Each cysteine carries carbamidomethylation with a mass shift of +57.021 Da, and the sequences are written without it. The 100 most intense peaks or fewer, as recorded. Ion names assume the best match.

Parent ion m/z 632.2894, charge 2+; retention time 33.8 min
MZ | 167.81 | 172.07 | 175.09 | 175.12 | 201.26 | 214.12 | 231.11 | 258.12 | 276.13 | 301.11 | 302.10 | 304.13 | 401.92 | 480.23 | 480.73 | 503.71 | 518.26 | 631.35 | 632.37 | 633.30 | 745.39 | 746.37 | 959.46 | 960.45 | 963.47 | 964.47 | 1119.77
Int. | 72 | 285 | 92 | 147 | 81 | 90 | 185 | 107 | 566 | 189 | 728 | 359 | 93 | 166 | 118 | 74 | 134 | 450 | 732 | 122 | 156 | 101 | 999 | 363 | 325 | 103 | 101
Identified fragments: [(175.12, "y_1"), (745.39, "y_6"), (963.47, "y_8"), (172.07, "b_2"), (301.11, "b_3"), (964.47, "y_8 isotope")]
Likeliest peptide: NGESMNSLQQR (0.90)
Molecular formula: C48H82N18O20S; Monoisotopic mass: 1262.5673 Da; Explained intensity: 17%; Taxon: Liquorilactobacillus hordei; Precursor neutral mass: 1262.564 Da

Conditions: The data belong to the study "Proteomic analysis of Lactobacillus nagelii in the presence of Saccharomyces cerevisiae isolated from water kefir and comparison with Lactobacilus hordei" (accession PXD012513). The sample: organism: Liquorilactobacillus hordei; strain: TMW 1.1822; material: whole culture cells; treatment: none (single culture); time: 10 hour; medium: water kefir medium. Proteins were cut into peptides with trypsin. Instrument used: Q Exactive HF. Fragmentation used: HCD.